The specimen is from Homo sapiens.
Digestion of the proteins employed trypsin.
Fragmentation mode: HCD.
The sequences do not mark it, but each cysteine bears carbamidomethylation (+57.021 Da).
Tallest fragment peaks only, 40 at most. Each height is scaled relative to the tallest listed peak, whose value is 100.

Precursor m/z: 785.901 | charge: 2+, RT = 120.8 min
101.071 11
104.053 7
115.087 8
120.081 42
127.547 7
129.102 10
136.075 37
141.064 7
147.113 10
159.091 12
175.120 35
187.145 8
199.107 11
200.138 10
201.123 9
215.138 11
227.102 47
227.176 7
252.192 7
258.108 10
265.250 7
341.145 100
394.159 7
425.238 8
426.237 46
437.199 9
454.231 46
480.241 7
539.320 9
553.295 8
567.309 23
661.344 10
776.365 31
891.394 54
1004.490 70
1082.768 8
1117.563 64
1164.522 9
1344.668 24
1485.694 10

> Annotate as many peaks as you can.
101.071 = Imm-Q; 104.053 = Imm-M; 175.120 = y1; 199.107 = a2; 227.102 = b2; 227.176 = internal IL; 341.145 = b3; 426.237 = a4; 437.199 = b4-NH3; 454.231 = b4; 539.320 = a5; 567.309 = b5; 661.344 = y5; 776.365 = y6; 891.394 = y7; 1004.490 = y8; 1117.563 = y9; 1344.668 = y11

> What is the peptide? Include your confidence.
PENILLDDNMQIR 99%

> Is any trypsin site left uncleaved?
No.

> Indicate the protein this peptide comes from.
Phosphorylase b kinase gamma catalytic chain, liver/testis isoform (PHKG2, P15735), residues 156 to 168.

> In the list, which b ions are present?
b2, b3, b4 and b5.

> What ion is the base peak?
m/z 341.145, ion b3, the first 3 residues (PEN), charge 1+.